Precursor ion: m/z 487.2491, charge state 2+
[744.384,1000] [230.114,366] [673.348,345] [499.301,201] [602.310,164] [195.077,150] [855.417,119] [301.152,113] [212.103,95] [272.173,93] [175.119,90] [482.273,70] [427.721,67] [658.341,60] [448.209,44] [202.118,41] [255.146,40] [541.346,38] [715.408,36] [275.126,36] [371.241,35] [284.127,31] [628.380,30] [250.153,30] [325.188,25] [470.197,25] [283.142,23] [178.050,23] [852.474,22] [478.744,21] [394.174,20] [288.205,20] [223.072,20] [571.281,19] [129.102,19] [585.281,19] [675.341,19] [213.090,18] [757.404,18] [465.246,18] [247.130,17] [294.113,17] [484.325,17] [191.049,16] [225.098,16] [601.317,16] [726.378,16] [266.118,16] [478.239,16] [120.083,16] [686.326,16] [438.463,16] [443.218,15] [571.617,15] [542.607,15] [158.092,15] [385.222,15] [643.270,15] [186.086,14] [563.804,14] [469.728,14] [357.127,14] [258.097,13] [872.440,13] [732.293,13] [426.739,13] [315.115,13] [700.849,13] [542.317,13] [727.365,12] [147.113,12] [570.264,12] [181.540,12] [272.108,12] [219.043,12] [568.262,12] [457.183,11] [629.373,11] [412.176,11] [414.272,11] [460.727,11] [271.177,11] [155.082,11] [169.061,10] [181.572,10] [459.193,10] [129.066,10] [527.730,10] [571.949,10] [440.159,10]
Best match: TQAACPNIR 0.99
Modified residues: none
Formula: C39H68N14O13S
Calculated mass: 972.4811 Da
Precursor error: +2.6 ppm
Share of listed intensity explained: 67%
Source protein: Mucin-5AC (MUC5AC, P98088)
Order not fixed by the main ion series: P6-N7
Fragment ions:
158.09  y1-NH3+
175.12  y1+
202.12  a2+
212.10  b2-H2O+
213.09  b2-NH3+
230.11  b2+
250.15  y4++
271.18  y2-NH3+
272.11  int. ACP
283.14  b3-H2O+
284.13  b3-NH3+
288.21  y2+
301.15  b3+
315.12  int. CPN
325.19  int. PNI
385.22  y3-NH3+
457.18  b5-H2O+
478.24  p-H2O++
482.27  y4-NH3+
499.30  y4+
585.28  y5-NH3+
602.31  y5+
673.35  y6+
727.37  y7-NH3+
744.38  y7+
855.42  y8-NH3+
872.44  y8+

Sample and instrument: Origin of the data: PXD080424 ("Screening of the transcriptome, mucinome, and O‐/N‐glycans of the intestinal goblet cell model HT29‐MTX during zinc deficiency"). The sample originates from Homo sapiens. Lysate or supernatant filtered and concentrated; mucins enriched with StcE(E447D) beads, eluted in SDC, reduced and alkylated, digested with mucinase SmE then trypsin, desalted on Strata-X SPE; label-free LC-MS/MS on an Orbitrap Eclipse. The protease here was trypsin. Instrument = Orbitrap Eclipse; fragmentation = HCD.